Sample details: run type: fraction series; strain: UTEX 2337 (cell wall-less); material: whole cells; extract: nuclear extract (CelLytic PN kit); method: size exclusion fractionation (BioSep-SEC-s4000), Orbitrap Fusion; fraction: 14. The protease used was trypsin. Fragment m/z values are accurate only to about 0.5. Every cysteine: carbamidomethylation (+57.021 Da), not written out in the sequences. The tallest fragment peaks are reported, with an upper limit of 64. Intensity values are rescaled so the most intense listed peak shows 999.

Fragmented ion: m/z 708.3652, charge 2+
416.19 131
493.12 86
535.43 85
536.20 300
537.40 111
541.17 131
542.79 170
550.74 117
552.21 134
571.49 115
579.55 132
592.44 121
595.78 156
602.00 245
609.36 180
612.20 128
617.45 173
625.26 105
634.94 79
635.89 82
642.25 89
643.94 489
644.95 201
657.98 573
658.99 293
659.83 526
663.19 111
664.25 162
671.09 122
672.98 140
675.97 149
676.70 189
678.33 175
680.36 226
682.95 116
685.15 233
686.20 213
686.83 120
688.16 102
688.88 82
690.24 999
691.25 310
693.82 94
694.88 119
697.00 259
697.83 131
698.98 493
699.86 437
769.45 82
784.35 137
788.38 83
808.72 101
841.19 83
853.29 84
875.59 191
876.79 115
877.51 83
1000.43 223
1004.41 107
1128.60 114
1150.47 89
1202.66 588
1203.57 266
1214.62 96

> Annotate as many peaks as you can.
y3 at 416.19 | y7 at 788.38 | y8 at 875.59 | y9 at 1004.41 | y11 at 1202.66 | y11²⁺ at 602.00 | b5 at 541.17 | b7 at 685.15 | b8 at 784.35 | b10 at 1000.43 | b11 at 1128.60 | precursor-H2O²⁺ at 698.98 | y8 iso1 at 876.79 | y11 iso1 at 1203.57

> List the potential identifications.
* GRPTESGVSEQLR, 0.99

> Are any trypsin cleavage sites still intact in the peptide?
The peptide contains none.